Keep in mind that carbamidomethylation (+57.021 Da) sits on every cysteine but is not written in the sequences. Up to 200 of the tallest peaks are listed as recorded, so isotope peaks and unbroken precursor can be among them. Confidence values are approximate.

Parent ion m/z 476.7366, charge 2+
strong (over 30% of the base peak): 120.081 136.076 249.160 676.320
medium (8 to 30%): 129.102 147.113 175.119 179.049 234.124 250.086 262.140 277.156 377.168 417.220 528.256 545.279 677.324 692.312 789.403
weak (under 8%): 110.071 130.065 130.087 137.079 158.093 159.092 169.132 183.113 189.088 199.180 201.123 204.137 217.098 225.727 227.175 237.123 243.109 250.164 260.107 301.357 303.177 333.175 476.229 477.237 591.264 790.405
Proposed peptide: YLMQNGAR - 99%
Modifications: none
Elemental formula: C40H65N13O12S
Monoisotopic mass: 951.4596 Da
Precursor error: -1.0 ppm
Explained intensity: 65%
Bonds covered: 6 of 7
Source protein: Phosphoglycerate kinase (A0A3Q7HGJ9)
Species: Solanum lycopersicum
Neutral mass: 951.459 Da
Fragment annotation: Imm-Y at 136.08 | Imm-Y 13C at 137.08 | y(1)-17 at 158.09 | y(1) at 175.12 | internal QN at 243.11 | a(2) at 249.16 | a(2) 13C at 250.16 | internal MQ at 260.11 | b(2) at 277.16 | y(3) at 303.18 | y(4) at 417.22 | y(5)-17 at 528.26 | y(5) at 545.28 | y(6) at 676.32 | y(6) 13C at 677.32 | y(7) at 789.40 | y(7) 13C at 790.41

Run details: Species sampled: Solanum lycopersicum. The sample: strain: Micro-Tom; material: stamens from 10 mm floral buds. Proteins were proteolysed with trypsin. Instrument = Q Exactive.